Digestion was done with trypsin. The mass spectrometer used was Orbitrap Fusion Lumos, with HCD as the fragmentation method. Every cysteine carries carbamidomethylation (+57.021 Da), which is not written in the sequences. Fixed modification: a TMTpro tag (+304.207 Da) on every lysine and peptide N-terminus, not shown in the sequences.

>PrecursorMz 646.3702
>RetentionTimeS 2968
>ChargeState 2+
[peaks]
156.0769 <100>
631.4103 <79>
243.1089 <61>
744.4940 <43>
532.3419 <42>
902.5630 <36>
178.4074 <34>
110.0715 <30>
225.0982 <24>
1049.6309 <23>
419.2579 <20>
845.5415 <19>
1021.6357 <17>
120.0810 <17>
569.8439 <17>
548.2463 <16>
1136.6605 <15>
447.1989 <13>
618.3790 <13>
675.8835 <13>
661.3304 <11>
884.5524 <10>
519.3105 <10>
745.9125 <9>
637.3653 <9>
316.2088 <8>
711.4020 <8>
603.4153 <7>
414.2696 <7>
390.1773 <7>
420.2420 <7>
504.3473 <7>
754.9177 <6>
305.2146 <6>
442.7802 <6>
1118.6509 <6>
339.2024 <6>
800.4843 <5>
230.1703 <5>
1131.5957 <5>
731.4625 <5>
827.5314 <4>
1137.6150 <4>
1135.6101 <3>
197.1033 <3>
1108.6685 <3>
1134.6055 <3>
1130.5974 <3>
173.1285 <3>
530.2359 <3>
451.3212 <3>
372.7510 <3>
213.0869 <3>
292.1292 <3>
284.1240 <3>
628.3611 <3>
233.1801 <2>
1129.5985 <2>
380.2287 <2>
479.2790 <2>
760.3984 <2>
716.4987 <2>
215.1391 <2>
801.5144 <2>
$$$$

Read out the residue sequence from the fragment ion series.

Precursor m/z 646.3702 at 2+ works out to 1290.726 Da neutral mass.

The y ions, taken from the C-terminus, build up from water plus a proton (19.018):
y1 156.0769: +137.0591 = H
y2 243.1089: +87.0320 = S
y3 390.1773: +147.0684 = F
y4 447.1989: +57.0216 = G
y5 548.2463: +101.0474 = T
y6 661.3304: +113.0841 = L/I
y7 760.3984: +99.0680 = V
Subtracting the last y ion from MH+: 531.33 = a gap that could be A + R, or L/I + N, or Q + V, after taking off the terminal +304.21

The b series is read from the N-terminus and starts from a proton (1.007):
b1 419.2579: +418.2506 = N with the terminal +304.21
b2 532.3419: +113.0840 = L/I
b3 631.4103: +99.0684 = V
b4 744.4940: +113.0837 = L/I
b5 845.5415: +101.0475 = T
b6 902.5630: +57.0215 = G
b7 1049.6309: +147.0679 = F
b8 1136.6605: +87.0296 = S
Going from the last b ion to the whole peptide (MH+ minus water): 137.06 = H

Assigned peptide NLVLTGFSH, theoretical mass 1290.726 Da. Note that the steps do not separate L from I.

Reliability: 99%
Peaks accounted for: [(110.0715, "imm(H)"), (120.0810, "imm(F)"), (156.0769, "y1"), (215.1391, "int(LT)"), (225.0982, "y2-H2O"), (243.1089, "y2"), (292.1292, "int(GFS)"), (305.2146, "whole tag"), (390.1773, "y3"), (419.2579, "b1"), (447.1989, "y4"), (504.3473, "a2"), (530.2359, "y5-H2O"), (532.3419, "b2"), (548.2463, "y5"), (603.4153, "a3"), (631.4103, "b3"), (637.3653, "precursor-H2O++"), (661.3304, "y6"), (716.4987, "a4"), (744.4940, "b4"), (760.3984, "y7"), (827.5314, "b5-H2O"), (845.5415, "b5"), (884.5524, "b6-H2O"), (902.5630, "b6"), (1021.6357, "a7"), (1049.6309, "b7"), (1108.6685, "a8"), (1118.6509, "b8-H2O"), (1136.6605, "b8")]